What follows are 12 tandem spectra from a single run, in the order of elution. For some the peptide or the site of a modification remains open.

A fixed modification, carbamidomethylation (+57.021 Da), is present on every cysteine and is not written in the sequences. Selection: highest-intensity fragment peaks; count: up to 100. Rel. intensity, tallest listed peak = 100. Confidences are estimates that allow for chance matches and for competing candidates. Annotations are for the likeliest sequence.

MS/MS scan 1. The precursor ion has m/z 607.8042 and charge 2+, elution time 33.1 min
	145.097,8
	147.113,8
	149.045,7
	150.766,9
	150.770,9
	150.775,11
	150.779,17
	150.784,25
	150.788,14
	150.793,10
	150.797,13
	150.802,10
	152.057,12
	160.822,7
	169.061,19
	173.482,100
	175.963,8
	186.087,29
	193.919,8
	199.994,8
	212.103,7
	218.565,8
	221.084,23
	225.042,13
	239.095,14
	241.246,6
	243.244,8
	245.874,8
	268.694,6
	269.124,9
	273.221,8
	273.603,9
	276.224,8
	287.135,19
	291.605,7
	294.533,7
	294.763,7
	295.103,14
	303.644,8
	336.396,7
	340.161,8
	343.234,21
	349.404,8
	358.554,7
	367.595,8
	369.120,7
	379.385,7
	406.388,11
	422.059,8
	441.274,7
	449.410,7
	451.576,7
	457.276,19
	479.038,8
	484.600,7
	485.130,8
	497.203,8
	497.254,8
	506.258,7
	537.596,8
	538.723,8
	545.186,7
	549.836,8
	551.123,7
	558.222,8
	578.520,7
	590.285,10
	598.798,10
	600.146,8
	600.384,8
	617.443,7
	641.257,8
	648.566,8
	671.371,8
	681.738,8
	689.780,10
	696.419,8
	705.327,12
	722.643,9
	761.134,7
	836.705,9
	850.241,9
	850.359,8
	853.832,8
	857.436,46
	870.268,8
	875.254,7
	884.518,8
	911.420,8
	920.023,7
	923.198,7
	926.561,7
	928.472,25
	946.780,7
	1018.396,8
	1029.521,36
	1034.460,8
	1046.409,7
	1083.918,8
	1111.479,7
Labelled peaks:
ion	m/z
y1 +K	147.113
y3 +PV	343.234
y4 +N	457.276
y6 +VD	671.371
y8 +GE	857.436
y9 +A	928.472
y10 +T	1029.521
b2 +GQ	186.087
b3 +T	287.135
y10-H2O²⁺	506.258
b2-NH3	169.061
b3-H2O	269.124
b4-H2O	340.161
p-H2O²⁺	598.798
Candidate peptides:
1. GQTAGEVDNPVK (99%)
Mods: none

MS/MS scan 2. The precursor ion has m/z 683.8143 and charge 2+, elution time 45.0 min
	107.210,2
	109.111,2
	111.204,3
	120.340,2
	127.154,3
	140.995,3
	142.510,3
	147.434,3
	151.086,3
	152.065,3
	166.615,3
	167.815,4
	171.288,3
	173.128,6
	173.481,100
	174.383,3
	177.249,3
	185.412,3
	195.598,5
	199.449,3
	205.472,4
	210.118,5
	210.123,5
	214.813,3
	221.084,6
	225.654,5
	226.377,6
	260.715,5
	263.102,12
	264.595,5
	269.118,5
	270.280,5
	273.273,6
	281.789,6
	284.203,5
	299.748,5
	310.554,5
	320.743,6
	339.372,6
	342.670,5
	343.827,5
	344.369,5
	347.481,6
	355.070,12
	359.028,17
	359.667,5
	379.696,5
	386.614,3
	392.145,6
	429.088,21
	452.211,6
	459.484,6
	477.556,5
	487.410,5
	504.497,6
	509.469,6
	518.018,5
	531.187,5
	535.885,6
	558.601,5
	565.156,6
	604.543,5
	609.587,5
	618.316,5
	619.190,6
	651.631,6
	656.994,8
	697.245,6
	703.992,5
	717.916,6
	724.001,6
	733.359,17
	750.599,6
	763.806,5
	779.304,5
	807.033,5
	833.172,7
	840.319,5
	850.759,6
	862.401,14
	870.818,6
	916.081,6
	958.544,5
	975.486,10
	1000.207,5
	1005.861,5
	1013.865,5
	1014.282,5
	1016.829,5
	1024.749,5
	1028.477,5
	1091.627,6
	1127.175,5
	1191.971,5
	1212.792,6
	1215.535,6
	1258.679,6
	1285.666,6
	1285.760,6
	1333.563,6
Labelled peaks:
ion	m/z
y9	733.359
y10 +E	862.401
y11 +L	975.486
b2 +FD	263.102
b3 +E	392.145
Candidate peptides:
1. FDELEGGGAGTTGR (90%)
Mods: none

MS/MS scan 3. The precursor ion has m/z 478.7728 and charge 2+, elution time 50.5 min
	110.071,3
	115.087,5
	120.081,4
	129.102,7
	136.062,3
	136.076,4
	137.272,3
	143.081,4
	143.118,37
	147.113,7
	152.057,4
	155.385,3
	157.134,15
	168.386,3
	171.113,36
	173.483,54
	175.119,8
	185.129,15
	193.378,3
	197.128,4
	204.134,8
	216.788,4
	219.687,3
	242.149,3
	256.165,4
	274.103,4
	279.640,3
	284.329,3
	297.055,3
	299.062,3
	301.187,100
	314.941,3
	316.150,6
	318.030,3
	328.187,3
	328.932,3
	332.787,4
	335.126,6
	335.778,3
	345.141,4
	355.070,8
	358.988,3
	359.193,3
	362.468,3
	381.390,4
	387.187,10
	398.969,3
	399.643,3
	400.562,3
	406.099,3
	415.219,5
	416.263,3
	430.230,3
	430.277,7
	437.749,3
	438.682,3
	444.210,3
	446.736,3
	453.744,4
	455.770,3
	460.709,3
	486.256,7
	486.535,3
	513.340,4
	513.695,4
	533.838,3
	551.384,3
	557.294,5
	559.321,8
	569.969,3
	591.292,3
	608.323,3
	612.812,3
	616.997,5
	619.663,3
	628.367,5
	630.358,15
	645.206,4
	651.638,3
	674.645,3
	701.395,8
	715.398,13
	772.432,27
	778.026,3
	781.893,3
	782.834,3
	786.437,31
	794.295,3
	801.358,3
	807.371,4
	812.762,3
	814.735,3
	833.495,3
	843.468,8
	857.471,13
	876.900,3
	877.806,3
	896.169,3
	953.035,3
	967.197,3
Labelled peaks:
ion	m/z
y1 +K	147.113
y2 +G	204.134
y3 +P	301.187
y5 +LV	513.340
y6 +D	628.367
y7 +S	715.398
y8 +A	786.437
y9 +A	857.471
b2 +VA	171.113
b3 +A	242.149
b5 +SD	444.210
b6 +L	557.294
y1-H2O	129.102
a2	143.118
internal-ASD	274.103
internal-SDL	316.150
internal-DLV	328.187
internal-AASD	345.141
internal-ASDL	387.187
internal-SDLV	415.219
Candidate peptides:
1. VAASDLVPGK (99%)
Mods: none
Probable co-eluting peptide: LAAAAEAALR, 2+, precursor 478.78. Ions: y1 175.119, b2 185.129, b3 256.165, y4 430.277, y5 559.321, y6 630.358, y7 701.395, y8 772.432, y9 843.468

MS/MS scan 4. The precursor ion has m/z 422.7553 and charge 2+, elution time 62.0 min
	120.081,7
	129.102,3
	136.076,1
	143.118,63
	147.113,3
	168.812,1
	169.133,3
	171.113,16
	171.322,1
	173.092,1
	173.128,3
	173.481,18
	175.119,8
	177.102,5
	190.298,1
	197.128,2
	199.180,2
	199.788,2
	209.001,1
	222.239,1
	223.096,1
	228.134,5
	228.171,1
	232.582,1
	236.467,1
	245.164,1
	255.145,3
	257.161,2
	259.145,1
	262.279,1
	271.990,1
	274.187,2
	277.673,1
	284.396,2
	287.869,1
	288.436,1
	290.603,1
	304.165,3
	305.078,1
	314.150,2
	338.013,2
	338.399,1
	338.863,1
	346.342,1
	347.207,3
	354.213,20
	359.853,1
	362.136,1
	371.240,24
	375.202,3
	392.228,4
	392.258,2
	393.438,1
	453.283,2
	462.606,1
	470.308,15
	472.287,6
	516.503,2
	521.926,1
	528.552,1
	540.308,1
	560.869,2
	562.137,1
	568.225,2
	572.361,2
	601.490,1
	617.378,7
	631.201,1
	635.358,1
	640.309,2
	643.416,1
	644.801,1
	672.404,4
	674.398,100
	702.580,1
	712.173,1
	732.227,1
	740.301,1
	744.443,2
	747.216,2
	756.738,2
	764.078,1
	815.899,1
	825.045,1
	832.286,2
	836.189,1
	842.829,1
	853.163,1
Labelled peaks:
ion	m/z
y1 +R	175.119
y2 +V	274.187
y3 +P	371.240
y4 +V	470.308
y5 +F	617.378
y6 +G	674.398
b2 +AV	171.113
b3 +G	228.134
b4 +F	375.202
y2-NH3	257.161
y3-NH3	354.213
y4-NH3	453.283
a2	143.118
a4	347.207
internal-VP-CO	169.133
internal-VP	197.128
internal-VGF	304.165
Imm-F	120.081
Candidate peptides:
1. AVGFVPVR (99%)
Mods: none

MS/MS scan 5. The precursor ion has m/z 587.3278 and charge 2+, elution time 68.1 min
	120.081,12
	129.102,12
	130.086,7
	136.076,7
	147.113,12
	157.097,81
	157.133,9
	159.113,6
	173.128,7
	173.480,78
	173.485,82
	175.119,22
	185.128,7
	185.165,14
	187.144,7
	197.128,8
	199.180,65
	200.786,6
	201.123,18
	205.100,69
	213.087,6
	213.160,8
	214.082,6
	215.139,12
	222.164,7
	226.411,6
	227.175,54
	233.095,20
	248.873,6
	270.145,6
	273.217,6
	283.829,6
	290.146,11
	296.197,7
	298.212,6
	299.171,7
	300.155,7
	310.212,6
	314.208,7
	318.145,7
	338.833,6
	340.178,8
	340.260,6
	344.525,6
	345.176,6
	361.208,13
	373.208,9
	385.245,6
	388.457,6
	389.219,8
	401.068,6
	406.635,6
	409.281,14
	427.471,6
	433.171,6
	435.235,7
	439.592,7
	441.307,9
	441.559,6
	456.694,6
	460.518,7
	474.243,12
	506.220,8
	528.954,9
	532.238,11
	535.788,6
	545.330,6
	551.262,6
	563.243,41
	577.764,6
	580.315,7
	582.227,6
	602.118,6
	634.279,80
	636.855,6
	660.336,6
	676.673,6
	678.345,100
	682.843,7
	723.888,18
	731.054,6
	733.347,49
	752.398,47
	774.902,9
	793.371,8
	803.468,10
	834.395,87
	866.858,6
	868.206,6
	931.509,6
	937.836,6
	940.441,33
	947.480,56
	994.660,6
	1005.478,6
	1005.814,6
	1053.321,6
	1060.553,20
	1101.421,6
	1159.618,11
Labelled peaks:
ion	m/z
y1 +R	175.119
y2 +D	290.146
y4 +SE	506.220
y5 +G	563.243
y6 +A	634.279
y7 +V	733.347
y8 +T	834.395
y9 +I	947.480
y9²⁺	474.243
b2 +LL	227.175
b3 +I	340.260
b4 +T	441.307
a2	199.180
internal-ITV-H2O	296.197
internal-ITV	314.208
internal-ITVA	385.245
Candidate peptides:
1. LLITVAGSEDR (99%)
Mods: none
Probable co-eluting peptide: TMFDPGYVDK, 2+, precursor 586.77. Ions: y1 147.113, b2 233.095, y3 361.208, y6 678.345, y7 793.371, y8 940.441

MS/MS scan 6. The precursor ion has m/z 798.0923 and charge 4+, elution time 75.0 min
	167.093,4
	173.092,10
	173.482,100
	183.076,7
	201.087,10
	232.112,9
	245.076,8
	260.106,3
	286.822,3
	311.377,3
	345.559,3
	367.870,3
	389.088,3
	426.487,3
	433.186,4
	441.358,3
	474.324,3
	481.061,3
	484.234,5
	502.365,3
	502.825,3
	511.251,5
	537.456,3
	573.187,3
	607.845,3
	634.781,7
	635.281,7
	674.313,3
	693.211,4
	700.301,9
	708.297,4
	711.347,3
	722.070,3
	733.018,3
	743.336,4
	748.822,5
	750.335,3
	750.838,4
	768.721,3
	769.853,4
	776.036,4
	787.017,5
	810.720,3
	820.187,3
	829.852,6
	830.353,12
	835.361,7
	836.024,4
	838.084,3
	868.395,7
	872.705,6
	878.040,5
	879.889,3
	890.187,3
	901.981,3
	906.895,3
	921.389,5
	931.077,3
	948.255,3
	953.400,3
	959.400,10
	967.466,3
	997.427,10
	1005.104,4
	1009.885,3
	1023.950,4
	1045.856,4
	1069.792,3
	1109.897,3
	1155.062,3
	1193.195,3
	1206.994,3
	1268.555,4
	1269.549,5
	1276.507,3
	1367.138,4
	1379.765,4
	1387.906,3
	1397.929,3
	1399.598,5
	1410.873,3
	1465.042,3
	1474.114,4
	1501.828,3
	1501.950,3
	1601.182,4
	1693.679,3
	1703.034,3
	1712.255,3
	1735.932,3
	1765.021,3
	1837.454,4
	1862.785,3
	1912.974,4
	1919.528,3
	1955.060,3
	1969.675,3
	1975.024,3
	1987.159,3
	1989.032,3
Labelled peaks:
ion	m/z
y5	511.251
y6 +Y	674.313
y8 +GH	868.395
y9 +V	967.466
y9²⁺	484.234
y12 +GED	1268.555
y12²⁺	634.781
y13 +M	1399.598
y13²⁺	700.301
y15²⁺ +CV	829.852
y23³⁺	878.040
y25³⁺ +DE	959.400
b2 +EA	201.087
y17-NH3²⁺	921.389
b2-H2O	183.076
a2	173.092
y12²⁺ iso1	635.281
y12 iso1	1269.549
Candidate peptides:
1. EAIDEEM[Oxidation]ERDPTVCVMGEDVGHYGGSYK (90%)
Mods: oxidation on M7

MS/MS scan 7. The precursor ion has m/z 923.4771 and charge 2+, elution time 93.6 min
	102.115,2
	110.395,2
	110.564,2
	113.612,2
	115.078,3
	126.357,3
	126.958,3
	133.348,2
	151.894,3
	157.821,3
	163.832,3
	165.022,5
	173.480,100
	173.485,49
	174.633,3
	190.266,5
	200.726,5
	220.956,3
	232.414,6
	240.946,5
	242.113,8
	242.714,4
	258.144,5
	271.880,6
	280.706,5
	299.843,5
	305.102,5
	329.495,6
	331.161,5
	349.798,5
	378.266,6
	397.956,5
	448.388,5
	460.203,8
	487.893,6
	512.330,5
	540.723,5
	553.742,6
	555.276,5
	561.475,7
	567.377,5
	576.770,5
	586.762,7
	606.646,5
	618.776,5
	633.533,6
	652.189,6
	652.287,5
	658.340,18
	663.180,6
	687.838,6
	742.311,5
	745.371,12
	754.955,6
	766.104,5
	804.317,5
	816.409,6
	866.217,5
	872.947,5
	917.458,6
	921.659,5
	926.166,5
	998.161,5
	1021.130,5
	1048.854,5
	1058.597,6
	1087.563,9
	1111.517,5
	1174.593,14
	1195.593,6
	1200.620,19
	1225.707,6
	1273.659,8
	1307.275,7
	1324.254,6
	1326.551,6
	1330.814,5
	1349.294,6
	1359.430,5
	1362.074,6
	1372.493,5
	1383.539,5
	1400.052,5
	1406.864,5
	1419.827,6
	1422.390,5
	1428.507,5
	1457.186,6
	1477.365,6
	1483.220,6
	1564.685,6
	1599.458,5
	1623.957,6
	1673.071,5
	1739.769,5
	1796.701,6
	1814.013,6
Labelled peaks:
ion	m/z
y6	658.340
y7 +S	745.371
y9 +TA	917.458
y11 +GL	1087.563
y12 +S	1174.593
y13 +V	1273.659
b4	331.161
b5 +E	460.203
b9	816.409
y2-H2O	258.144
b3-H2O	242.113
b6-H2O	555.276
Candidate peptides:
1. STAAEIVSGLTASPDGIEK (99%)
Mods: none

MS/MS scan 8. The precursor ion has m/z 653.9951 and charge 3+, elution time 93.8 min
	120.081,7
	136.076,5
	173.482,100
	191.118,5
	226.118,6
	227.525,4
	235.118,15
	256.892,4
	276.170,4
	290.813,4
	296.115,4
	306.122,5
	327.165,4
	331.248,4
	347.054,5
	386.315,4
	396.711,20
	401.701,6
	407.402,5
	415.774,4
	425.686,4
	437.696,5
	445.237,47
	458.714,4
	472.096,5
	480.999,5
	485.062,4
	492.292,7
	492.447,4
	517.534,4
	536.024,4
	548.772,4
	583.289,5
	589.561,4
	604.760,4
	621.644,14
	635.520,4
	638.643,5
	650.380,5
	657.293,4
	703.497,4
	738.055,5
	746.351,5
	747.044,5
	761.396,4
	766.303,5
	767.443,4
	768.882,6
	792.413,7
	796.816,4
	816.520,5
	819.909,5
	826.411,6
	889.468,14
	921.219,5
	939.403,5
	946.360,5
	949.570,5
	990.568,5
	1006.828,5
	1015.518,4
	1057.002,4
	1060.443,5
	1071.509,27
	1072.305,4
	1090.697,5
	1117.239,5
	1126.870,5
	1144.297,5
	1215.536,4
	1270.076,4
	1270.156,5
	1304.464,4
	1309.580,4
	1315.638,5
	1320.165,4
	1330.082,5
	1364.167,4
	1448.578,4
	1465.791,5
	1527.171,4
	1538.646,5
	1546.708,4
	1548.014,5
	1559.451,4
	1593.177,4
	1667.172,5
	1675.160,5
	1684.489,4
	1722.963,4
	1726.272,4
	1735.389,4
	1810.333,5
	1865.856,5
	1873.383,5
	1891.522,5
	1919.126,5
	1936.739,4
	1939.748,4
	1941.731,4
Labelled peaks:
ion	m/z
y4	492.292
y6 +HY	792.413
y6²⁺	396.711
y7 +P	889.468
y7²⁺	445.237
y13²⁺	768.882
y16³⁺ +PQT	621.644
b10	1071.509
internal-PQT	327.165
Imm-F	120.081
Imm-Y	136.076
Candidate peptides:
1. PPQTSFGLQDPHYFLGR (90%)
Mods: none

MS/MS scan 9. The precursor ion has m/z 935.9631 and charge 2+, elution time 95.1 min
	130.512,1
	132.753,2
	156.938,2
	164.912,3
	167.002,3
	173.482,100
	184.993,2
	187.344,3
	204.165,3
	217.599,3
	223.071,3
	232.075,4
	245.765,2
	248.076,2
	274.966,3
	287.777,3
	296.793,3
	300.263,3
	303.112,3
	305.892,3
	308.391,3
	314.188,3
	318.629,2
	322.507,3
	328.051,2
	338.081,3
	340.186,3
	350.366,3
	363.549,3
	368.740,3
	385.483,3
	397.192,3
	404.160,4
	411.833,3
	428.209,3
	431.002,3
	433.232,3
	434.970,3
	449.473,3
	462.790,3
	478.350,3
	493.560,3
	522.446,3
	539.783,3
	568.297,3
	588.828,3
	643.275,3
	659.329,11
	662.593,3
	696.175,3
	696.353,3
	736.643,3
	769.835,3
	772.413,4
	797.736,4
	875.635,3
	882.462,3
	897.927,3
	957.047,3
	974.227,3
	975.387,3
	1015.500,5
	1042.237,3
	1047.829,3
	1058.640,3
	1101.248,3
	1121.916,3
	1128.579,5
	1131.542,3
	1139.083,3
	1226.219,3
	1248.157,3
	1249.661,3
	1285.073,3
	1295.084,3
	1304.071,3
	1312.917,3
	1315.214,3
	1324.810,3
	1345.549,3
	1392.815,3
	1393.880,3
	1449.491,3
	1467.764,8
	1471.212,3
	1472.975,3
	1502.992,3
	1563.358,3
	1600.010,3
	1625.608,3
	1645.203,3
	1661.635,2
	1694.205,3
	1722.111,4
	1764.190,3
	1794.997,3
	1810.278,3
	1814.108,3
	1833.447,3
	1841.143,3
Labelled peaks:
ion	m/z
y5	659.329
y6 +L	772.413
y8 +DQ	1015.500
y9 +L	1128.579
y12 +PEL	1467.764
b2 +AC	232.075
b3 +A	303.112
b4 +T	404.160
Candidate peptides:
1. ACATPELLDQLPCVQR (90%)
Mods: only the fixed ones

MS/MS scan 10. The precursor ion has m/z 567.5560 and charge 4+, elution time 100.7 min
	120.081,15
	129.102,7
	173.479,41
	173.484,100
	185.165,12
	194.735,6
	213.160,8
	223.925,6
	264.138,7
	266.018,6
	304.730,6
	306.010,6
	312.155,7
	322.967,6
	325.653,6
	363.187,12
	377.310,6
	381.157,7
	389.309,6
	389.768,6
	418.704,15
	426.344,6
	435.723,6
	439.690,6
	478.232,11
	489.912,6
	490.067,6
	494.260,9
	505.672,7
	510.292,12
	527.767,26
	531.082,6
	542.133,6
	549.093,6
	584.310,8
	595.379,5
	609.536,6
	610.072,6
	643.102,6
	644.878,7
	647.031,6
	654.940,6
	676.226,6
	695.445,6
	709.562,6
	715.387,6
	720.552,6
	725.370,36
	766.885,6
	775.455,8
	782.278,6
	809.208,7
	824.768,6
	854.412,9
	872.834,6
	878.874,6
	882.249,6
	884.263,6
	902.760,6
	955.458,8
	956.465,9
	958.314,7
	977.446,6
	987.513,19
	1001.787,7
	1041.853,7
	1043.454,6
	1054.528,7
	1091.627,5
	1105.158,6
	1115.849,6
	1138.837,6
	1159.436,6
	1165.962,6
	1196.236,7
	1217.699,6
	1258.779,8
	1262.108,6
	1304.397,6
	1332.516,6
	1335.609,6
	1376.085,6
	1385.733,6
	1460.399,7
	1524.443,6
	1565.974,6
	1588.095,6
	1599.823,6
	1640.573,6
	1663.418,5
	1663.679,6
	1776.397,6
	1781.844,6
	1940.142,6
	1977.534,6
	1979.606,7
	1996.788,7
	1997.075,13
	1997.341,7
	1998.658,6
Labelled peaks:
ion	m/z
y4²⁺	264.138
y6 +PT	725.370
y6²⁺	363.187
y7 +E	854.412
y8 +T	955.458
y8²⁺	478.232
y9 +V	1054.528
y9²⁺	527.767
y10²⁺ +L	584.310
b9	987.513
b9²⁺	494.260
y7-H2O²⁺	418.704
Imm-F	120.081
y8 iso1	956.465
Candidate peptides:
1. LSVKPEDFALLVTEPTHNTR (90%)
Mods: none

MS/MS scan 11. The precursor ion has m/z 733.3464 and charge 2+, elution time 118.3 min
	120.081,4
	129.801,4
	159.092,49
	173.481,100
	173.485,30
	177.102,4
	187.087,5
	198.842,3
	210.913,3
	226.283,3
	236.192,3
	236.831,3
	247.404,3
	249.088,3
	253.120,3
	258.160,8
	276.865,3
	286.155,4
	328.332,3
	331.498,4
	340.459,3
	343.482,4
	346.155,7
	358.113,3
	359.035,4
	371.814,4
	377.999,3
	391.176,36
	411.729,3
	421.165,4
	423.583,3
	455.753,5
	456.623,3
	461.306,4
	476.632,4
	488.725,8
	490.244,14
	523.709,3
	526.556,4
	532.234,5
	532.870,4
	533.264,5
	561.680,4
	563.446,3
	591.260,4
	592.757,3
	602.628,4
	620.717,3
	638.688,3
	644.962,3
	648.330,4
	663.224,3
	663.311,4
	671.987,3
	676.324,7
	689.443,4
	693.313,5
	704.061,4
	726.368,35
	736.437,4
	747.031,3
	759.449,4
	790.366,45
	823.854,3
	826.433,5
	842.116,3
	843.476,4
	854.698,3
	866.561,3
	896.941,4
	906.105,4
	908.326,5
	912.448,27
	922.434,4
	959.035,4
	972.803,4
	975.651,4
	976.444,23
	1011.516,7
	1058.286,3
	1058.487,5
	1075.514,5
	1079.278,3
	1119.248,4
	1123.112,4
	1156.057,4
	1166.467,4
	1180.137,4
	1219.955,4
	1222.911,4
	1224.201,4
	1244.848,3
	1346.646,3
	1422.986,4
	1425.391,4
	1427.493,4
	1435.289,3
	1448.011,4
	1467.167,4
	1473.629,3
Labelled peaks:
ion	m/z
y5	693.313
y6 +P	790.366
y7 +W	976.444
y7²⁺	488.725
y8 +V	1075.514
b3 +GFW	391.176
b4 +V	490.244
b5 +W	676.324
y6-CH4SO	726.368
y7-CH4SO	912.448
y8-CH4SO	1011.516
y8-NH3	1058.487
b2-H2O	187.087
a2	177.102
a5	648.330
Imm-F	120.081
Imm-W	159.092
Candidate peptides:
1. GFWVWPWM[Oxidation]NAR (90%)
Mods: oxidation on M8

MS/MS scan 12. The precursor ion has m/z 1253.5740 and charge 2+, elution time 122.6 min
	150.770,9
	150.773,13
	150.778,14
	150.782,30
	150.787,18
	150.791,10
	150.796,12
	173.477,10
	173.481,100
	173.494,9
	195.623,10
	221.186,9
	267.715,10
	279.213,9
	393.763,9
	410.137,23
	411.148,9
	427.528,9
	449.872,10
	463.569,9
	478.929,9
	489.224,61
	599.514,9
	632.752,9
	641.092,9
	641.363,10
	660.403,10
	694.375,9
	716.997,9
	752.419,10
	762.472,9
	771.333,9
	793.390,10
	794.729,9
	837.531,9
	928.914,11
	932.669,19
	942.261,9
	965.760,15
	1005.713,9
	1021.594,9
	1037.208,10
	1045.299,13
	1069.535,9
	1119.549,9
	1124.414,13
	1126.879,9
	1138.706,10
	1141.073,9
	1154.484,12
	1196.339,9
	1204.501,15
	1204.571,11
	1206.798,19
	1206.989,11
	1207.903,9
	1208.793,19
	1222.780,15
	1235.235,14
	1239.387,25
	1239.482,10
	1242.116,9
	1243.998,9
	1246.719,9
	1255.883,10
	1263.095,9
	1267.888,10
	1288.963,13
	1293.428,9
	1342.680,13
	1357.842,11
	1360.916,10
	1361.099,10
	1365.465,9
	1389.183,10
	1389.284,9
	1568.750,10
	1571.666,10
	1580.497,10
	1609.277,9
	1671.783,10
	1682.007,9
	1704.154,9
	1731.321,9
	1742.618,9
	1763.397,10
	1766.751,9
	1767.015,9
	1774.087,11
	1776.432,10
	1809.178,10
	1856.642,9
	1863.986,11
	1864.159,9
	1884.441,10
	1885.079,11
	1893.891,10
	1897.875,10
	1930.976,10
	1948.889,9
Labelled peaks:
ion	m/z
y4	489.224
b3 +M[Oxidation]FD	410.137
Candidate peptides:
1. M[Oxidation]FDPVYLFDEGSTISWIPCGR (60%)
2. none of these (40%)

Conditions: This sample is of Chlamydomonas reinhardtii origin. The sample: material: soluble secretome of mating gametes; extract: SDS-PAGE gel slice, tryptic digest. Protease: trypsin. Mass spectrometer Orbitrap Fusion, fragmentation HCD.